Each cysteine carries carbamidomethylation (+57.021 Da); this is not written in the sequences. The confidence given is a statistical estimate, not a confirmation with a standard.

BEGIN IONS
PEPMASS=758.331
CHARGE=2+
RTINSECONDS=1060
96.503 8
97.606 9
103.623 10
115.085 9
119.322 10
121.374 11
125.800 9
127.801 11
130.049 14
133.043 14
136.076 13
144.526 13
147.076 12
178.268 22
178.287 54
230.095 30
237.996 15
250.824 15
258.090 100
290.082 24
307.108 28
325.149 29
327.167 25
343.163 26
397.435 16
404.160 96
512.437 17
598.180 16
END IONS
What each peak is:
m/z 147.08: y1 +Q
m/z 307.11: y2 +C
m/z 404.16: y3 +P
m/z 343.16: b3 +EVN
m/z 130.05: y1-NH3
m/z 290.08: y2-NH3
m/z 325.15: b3-H2O
m/z 327.17: internal PTQ
m/z 133.04: C(cam) immonium
Possible peptides:
* EVNVSPCPTQPCQ: 0.70
Neutral mass: 1514.647 Da

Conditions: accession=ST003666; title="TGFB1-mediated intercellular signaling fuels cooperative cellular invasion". The sample originates from Homo sapiens. Sample conditions: material: conditioned medium; strain: leader subpopulation. Digest: trypsin. MS instrument: Thermo Orbitrap Fusion Lumos Tribrid | fragmentation: HCD.